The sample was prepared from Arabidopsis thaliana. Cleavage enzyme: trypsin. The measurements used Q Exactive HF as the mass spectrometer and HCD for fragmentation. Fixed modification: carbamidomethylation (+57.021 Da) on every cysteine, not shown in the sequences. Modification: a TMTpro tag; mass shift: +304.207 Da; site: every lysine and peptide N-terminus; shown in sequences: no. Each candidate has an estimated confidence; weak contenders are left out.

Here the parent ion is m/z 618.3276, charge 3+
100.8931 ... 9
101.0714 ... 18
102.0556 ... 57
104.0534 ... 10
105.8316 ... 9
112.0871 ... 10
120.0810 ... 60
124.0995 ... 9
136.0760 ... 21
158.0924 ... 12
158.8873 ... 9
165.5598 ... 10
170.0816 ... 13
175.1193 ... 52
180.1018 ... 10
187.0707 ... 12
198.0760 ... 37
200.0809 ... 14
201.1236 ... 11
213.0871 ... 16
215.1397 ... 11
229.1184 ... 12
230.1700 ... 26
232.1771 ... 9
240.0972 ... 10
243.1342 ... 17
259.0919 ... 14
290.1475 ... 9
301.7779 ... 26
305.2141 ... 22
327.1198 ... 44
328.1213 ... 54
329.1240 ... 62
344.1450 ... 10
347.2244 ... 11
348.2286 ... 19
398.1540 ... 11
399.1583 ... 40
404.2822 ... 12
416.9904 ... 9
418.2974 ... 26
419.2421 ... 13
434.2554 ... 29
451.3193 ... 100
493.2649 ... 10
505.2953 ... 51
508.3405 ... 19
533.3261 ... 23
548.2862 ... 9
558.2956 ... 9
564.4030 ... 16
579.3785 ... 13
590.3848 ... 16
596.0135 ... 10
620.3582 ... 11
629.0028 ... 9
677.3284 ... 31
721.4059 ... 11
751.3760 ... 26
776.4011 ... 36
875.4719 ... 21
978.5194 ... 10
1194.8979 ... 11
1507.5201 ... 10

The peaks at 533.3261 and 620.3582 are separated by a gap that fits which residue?
Between the peaks lies a gap of 87.0321, matching serine (S), for which the residue mass is 87.0320.

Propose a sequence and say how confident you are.
LDSTEQVVEEIMR (99%)

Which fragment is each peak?
y1 175.12
y3 419.24
y4 548.29
y5 677.33
y6 776.40
y7 875.47
b1 418.30
b2 533.33
b3 620.36
b4 721.41
y1-NH3 158.09
y8-H2O^2 493.26
imm. Q 101.07
imm. E 102.06
imm. M 104.05
imm. R-NH3 112.09
tag ion 305.21

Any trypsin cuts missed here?
There are none.

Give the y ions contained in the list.
y1, y3, y4, y5, y6 and y7.

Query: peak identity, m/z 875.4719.
You are looking at y7 at m/z 875.4719, which corresponds to the last 7 residues (VVEEIMR), charge 1+.

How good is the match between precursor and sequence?
The deviation from the calculated m/z of 618.3264 is +2.0 ppm.